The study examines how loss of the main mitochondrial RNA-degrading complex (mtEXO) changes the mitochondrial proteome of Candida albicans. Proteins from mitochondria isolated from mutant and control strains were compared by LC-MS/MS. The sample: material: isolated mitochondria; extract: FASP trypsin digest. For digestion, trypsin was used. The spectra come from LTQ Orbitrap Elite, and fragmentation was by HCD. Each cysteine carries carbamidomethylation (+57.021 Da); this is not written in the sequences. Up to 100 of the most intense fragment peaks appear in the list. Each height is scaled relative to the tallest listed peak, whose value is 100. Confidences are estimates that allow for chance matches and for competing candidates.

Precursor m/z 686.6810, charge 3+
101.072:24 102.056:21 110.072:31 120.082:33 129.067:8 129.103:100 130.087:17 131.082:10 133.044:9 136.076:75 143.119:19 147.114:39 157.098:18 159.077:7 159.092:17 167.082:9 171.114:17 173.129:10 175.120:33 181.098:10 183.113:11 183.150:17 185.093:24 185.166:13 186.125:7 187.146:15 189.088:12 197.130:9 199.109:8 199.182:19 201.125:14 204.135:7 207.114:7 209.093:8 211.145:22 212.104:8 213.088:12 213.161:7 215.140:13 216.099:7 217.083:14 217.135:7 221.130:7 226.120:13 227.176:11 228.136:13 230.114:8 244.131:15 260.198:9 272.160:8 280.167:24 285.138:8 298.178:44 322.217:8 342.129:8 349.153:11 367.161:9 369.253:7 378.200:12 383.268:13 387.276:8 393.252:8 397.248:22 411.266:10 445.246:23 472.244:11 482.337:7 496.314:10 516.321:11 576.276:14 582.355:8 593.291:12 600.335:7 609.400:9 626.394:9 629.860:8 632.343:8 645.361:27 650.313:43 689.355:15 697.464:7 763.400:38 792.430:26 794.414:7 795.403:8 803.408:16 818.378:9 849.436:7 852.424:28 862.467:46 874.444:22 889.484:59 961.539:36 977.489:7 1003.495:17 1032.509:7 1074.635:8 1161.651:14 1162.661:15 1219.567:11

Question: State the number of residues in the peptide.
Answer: Length: 17 residues.

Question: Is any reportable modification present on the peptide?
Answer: No.

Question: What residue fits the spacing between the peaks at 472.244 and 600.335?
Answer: Gap 128.091: lysine (K), residue mass 128.095.

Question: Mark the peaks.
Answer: 175.120 (y1 +R), 387.276 (y3 +IV), 516.321 (y4 +E), 645.361 (y5 +E), 792.430 (y6 +F), 889.484 (y7 +P), 445.246 (y7++), 244.131 (b2 +KD), 472.244 (b4 +DI), 600.335 (b5 +K), 226.120 (b2-H2O), 342.129 (b3-NH3), 794.414 (b7-H2O), 576.276 (b10-H2O++), 102.056 (imm(E)), 120.082 (imm(F))

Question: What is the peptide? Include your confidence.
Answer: KDDIKPDENNPFEEIVR
Confidence: 99%
Probable co-eluting peptide: LPSIVVIGSQSSGK (2+), giving 147.114 (y1), 204.135 (y2), 211.145 (b2), 298.178 (b3), 378.200 (y4), 411.266 (b4), 593.291 (y6), 609.400 (b6), 650.313 (y7), 763.400 (y8), 862.467 (y9), 961.539 (y10), 1161.651 (y12)